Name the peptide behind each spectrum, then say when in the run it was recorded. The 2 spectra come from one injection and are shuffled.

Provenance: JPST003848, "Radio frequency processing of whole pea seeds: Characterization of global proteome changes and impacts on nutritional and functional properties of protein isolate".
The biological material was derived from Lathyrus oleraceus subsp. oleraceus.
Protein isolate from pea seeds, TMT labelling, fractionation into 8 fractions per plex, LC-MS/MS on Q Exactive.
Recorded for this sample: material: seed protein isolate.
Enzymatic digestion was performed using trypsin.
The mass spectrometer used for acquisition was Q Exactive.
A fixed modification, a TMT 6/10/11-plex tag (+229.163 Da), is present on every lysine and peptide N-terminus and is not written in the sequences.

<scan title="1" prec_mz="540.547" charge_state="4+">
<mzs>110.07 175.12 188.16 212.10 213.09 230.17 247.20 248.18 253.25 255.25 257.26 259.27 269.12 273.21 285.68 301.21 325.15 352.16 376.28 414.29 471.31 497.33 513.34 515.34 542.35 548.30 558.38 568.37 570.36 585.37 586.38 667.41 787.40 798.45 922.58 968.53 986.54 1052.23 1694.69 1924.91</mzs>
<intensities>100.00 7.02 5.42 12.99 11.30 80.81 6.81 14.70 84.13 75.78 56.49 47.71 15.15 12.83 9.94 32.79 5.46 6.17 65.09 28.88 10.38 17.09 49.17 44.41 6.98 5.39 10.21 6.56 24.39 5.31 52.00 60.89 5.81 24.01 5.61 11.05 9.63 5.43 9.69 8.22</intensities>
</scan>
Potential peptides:
  ALTAPDTSHPNGTPGHK 0.99
Annotated peaks: y1+ (376.28) | y2+ (513.34) | y3+ (570.36) | y3++ (285.68) | y4+ (667.41) | y13++ (787.40) | b1+ (301.21) | b2+ (414.29) | b3+ (515.34) | b4+ (586.38) | b6+ (798.45) | b8+ (986.54) | b3-H2O+ (497.33) | b4-H2O+ (568.37) | b8-H2O+ (968.53) | a1+ (273.21) | a4+ (558.38) | int PN (212.10) | int PD (213.09) | int PNG (269.12) | Imm-H (110.07) | cleaved tag (230.17)
Recorded at 30.6 min

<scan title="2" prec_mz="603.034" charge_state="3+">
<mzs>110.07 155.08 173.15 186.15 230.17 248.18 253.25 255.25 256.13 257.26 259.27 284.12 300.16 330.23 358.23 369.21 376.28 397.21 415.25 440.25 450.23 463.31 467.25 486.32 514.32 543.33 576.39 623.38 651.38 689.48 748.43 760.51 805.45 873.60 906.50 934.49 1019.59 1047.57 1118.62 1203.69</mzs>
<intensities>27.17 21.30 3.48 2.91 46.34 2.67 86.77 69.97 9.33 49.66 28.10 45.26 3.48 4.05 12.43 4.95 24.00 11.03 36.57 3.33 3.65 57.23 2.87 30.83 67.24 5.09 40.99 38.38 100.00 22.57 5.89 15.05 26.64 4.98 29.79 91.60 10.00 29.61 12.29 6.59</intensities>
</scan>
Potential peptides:
  QGVHPGELAIISK 0.99
Annotated peaks: y1+ (376.28) | y2+ (463.31) | y3+ (576.39) | y4+ (689.48) | y5+ (760.51) | y6+ (873.60) | b1+ (358.23) | b2+ (415.25) | b3+ (514.32) | b4+ (651.38) | b5+ (748.43) | b6+ (805.45) | b7+ (934.49) | b9+ (1118.62) | a1+ (330.23) | a3+ (486.32) | a4+ (623.38) | a7+ (906.50) | int PG (155.08) | int PGE (284.12) | int GEL (300.16) | int PGEL (397.21) | Imm-H (110.07) | cleaved tag (230.17)
Recorded at 48.8 min